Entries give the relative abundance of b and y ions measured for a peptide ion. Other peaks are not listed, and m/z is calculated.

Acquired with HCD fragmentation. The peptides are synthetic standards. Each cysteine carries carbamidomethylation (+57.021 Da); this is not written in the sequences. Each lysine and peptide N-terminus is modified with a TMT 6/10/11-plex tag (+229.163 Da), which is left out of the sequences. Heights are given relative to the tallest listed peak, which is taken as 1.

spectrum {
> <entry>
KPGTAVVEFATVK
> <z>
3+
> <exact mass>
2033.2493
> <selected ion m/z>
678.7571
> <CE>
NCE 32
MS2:
294.218(0.080) [b1++]
376.276(0.310) [y1+]
421.779(0.050) [b4++]
457.297(0.270) [b5++]
475.344(0.220) [y2+]
506.831(0.620) [b6++]
556.366(0.560) [b7++]
576.392(0.430) [y3+]
587.428(0.130) [b1+]
620.887(1.000) [b8++]
647.429(0.380) [y4+]
694.421(0.450) [b9++]
724.422(0.020) [y12++]
729.940(0.330) [b10++]
780.464(0.130) [b11++]
794.497(0.310) [y5+]
829.998(0.020) [b12++]
842.550(0.010) [b4+]
913.587(0.050) [b5+]
923.540(0.240) [y6+]
1012.656(0.070) [b6+]
1022.608(0.140) [y7+]
1111.724(0.040) [b7+]
1121.677(0.030) [y8+]
1192.714(0.010) [y9+]
1240.767(0.050) [b8+]
1447.836(0.030) [y12+]
}

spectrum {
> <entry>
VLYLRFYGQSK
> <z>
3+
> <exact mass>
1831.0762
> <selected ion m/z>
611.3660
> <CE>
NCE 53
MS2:
329.239(1.000) [b1+]
376.276(0.220) [y1+]
437.789(0.020) [b5++]
442.323(0.870) [b2+]
463.308(0.180) [y2+]
591.366(0.030) [y3+]
605.386(0.410) [b3+]
648.388(0.100) [y4+]
718.470(0.080) [b4+]
811.451(0.020) [y5+]
958.520(0.010) [y6+]
}

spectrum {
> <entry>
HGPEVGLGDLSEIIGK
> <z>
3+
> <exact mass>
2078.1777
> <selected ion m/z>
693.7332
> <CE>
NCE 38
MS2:
261.155(0.010) [b3++]
325.677(0.140) [b4++]
367.229(0.130) [b1+]
375.211(0.100) [b5++]
376.276(0.150) [y1+]
403.722(0.470) [b6++]
424.251(0.090) [b2+]
433.297(1.000) [y2+]
460.264(0.100) [b7++]
488.774(0.080) [b8++]
546.288(0.700) [b9++]
546.381(0.750) [y3+]
602.830(0.080) [b10++]
646.346(0.050) [b11++]
650.346(0.160) [b4+]
659.465(0.200) [y4+]
710.867(0.040) [b12++]
749.414(0.140) [b5+]
788.508(0.070) [y5+]
806.436(0.120) [b6+]
875.540(0.110) [y6+]
919.520(0.050) [b7+]
976.541(0.020) [b8+]
988.624(0.010) [y7+]
1091.568(0.090) [b9+]
1204.652(0.010) [b10+]
1420.727(0.010) [b12+]
}

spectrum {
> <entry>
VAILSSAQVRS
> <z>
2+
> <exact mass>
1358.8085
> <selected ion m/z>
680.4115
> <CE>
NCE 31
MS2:
262.151(0.040) [y2+]
329.239(1.000) [b1+]
361.219(0.030) [y3+]
400.276(0.420) [b2+]
489.278(0.030) [y4+]
513.360(0.380) [b3+]
516.296(0.040) [y10++]
560.315(0.050) [y5+]
626.444(0.290) [b4+]
627.890(0.660) [b10++]
647.347(0.110) [y6+]
713.476(0.130) [b5+]
734.379(0.250) [y7+]
800.508(0.100) [b6+]
847.463(0.330) [y8+]
871.545(0.110) [b7+]
960.547(0.240) [y9+]
999.604(0.150) [b8+]
1031.584(0.790) [y10+]
1098.672(0.040) [b9+]
}